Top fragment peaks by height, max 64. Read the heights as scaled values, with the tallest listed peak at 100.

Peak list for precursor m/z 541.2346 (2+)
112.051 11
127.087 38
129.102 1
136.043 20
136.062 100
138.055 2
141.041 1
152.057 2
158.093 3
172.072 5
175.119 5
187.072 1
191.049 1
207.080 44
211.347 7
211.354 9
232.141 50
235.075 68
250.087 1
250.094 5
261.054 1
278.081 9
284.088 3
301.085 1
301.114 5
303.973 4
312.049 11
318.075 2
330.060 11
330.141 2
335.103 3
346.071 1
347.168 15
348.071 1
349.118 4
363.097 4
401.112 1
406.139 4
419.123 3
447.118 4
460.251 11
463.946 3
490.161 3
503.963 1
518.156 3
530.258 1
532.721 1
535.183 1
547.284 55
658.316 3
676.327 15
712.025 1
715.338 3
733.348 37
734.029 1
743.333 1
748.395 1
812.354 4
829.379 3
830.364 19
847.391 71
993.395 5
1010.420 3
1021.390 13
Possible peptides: {"AM(+31.99)NGESLDGR": "90%"}
Modified residues: dioxidation on M2
Formula: C40H68N14O19S
Calculated mass: 1080.4506 Da
Precursor error: +3.8 ppm
Intensity explained: 62%
Cleavages seen: 9 of 9
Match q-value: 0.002
From protein: RNA-binding protein 3 (Rbm3, O89086)
Residues: 66-75
Organism: Mus musculus
Neutral mass: 1080.455 Da
Explained peaks:
112.051 11 ?
127.087 38 ?
129.102 1 ?
136.043 20 ?
136.062 100 ?
138.055 2 ?
141.041 1 ?
152.057 2 ?
158.093 3 y1-17
172.072 5 internal-NG
175.119 5 y1
187.072 1 internal-GE
191.049 1 ?
207.080 44 a2
211.347 7 ?
211.354 9 ?
232.141 50 y2
235.075 68 b2
250.087 1 internal-M(+31.99)N-28
250.094 5 ?
261.054 1 ?
278.081 9 internal-M(+31.99)N
284.088 3 ?
301.085 1 ?
301.114 5 internal-NGE
303.973 4 ?
312.049 11 ?
318.075 2 ?
330.060 11 ?
330.141 2 y3-17
335.103 3 internal-M(+31.99)NG
346.071 1 ?
347.168 15 y3
348.071 1 ?
349.118 4 b3
363.097 4 ?
401.112 1 ?
406.139 4 b4
419.123 3 ?
447.118 4 ?
460.251 11 y4
463.946 3 ?
490.161 3 ?
503.963 1 ?
518.156 3 b5-17
530.258 1 y5-17
532.721 1 precursor-17(2+)
535.183 1 b5
547.284 55 y5
658.316 3 y6-18
676.327 15 y6
712.025 1 ?
715.338 3 y7-18
733.348 37 y7
734.029 1 ?
743.333 1 ?
748.395 1 ?
812.354 4 ?
829.379 3 y8-18
830.364 19 y8-17
847.391 71 y8
993.395 5 y9-17
1010.420 3 y9
1021.390 13 ?

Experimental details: Species of origin: Mus musculus. The study develops brain-pCLAP, a UV cross-linking and oligo(dT) pull-down workflow that identifies RNA-binding proteins and their RNA-binding regions in mouse brain. In these runs, one hemisphere of each wild-type mouse brain was UV cross-linked and the other was left un-cross-linked as background control. Four mice were used. Sample details: material: brain hemisphere dissociated cells; genotype: wild type (R6/2 littermate); treatment: UV cross-linked (254 nm); extract: oligo(dT) pull-down of RNA-bound peptides; method: Q Exactive HF, C18 nanoLC, DDA. Protein digestion was performed with trypsin. The experiment used HCD for fragmentation.